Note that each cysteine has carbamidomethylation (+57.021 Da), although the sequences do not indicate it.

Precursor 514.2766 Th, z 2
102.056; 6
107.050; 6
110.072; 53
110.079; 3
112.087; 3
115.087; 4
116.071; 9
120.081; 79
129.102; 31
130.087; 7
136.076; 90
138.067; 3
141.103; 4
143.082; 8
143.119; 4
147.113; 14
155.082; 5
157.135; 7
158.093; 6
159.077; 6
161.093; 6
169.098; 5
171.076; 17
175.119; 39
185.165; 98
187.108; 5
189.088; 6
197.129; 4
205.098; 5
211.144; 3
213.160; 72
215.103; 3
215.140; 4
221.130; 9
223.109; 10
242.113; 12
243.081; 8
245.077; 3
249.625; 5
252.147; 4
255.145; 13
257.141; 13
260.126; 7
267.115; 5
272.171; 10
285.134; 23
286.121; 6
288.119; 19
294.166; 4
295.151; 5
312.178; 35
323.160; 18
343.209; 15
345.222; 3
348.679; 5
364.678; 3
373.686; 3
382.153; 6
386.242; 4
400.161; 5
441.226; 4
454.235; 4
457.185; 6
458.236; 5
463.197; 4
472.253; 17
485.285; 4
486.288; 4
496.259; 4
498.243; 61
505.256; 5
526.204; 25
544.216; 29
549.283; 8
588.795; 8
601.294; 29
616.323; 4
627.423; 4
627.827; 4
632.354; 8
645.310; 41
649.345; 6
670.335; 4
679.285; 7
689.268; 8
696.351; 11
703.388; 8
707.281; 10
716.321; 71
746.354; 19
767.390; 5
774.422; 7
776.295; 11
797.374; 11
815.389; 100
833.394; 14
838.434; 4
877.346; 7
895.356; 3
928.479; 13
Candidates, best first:
1) VLVDEEAPR [very strong, 99%]
Modified residues: none | Formula: C44H74N12O16 | From protein: Arginine--tRNA ligase (argS, Q2T1N6) | Position in protein: 557-565 | Observed mass: 1026.539 Da | Order not shown by the fragments: none
Identified fragments: 815.389 (y7), 185.165 (a2), 213.160 (b2), 716.321 (y6), 175.119 (y1), 601.294 (y5), 472.253 (y4), 343.209 (y3), 255.145 (y2-NH3), 928.479 (y8), 797.374 (y7-H2O), 272.171 (y2), 102.056 (imm(E)), 158.093 (y1-NH3), 112.087 (imm(R-NH3))

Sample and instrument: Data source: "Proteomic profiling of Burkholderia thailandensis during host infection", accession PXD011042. Organisms in this study: Homo sapiens and Burkholderia thailandensis. Protease for the digest: trypsin. Run on Q Exactive.